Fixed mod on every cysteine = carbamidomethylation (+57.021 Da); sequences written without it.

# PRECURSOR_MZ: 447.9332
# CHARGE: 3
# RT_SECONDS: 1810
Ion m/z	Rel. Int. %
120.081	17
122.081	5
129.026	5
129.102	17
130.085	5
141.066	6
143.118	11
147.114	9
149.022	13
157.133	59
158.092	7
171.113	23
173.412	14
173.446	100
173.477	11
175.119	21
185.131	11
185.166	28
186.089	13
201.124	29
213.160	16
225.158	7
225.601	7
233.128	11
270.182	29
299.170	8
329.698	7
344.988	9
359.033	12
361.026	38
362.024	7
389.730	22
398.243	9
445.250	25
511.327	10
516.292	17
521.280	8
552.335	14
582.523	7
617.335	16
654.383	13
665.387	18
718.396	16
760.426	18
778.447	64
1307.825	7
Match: LVANLLTTAGVNR (0.99)
Modified residues: none; Share of listed intensity explained: 22%; Bond coverage: 8 of 12; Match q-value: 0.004; From protein: Ribose-phosphate pyrophosphokinase (prs, Q8RHM2); Protein positions: 114-126; Taxon: Fusobacterium nucleatum; Observed mass: 1340.778 Da; Order not shown by the fragments: L1-V2, A3-N4, G10-N12
Peak identities: 185.166 a2, 445.250 y4, 175.119 y1, 516.292 y5, 213.160 b2, 617.335 y6, 718.396 y7, 511.327 b5, 398.243 b4, 299.170 internal ANL, 521.280 y10-NH3 2+, 158.092 y1-NH3

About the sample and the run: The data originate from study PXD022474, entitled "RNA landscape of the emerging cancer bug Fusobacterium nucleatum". Organism of origin: Fusobacterium nucleatum subsp. nucleatum ATCC 23726. Experimental condition: strain: ATCC 23726. Protease: trypsin. For these measurements the instrument was Orbitrap Fusion and fragmentation was done by HCD.